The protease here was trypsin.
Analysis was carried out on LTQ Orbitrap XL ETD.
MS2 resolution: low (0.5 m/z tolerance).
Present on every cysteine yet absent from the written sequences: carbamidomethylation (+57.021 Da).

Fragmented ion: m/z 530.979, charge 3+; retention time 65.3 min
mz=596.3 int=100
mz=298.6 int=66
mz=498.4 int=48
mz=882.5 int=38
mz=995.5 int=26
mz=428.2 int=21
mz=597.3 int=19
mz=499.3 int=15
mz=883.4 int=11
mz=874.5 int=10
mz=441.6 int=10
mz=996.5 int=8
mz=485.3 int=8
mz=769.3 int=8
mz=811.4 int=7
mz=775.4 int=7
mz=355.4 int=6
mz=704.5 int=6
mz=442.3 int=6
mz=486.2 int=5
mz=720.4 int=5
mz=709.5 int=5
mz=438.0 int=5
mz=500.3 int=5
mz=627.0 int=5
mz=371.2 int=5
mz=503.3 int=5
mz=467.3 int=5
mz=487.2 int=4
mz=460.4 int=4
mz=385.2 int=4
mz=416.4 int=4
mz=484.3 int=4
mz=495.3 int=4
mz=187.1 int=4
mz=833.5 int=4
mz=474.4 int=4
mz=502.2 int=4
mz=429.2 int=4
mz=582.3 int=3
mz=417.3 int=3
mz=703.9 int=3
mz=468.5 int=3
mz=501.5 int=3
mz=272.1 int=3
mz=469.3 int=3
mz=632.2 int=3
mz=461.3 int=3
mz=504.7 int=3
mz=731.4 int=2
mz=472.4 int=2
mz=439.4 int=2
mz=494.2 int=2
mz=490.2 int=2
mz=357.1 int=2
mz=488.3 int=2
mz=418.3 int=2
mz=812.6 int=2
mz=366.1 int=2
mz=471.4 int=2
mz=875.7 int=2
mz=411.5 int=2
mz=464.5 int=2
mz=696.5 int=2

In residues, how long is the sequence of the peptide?
16 residues long.

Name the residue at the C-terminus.
Arginine, R.

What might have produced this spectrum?
ALDGAELVLIPAGVPR (confidence 99%)

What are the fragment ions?
298.6  y6^2+
357.1  b4
371.2  y3
385.2  b8^2+
428.2  y4 or b5
441.6  b9^2+
498.4  b10^2+
499.3  y5
500.3  y5 isotope
596.3  y6
597.3  y6 isotope
703.9  y14^2+
709.5  y7
769.3  b8
882.5  b9
883.4  b9 isotope
995.5  b10
996.5  b10 isotope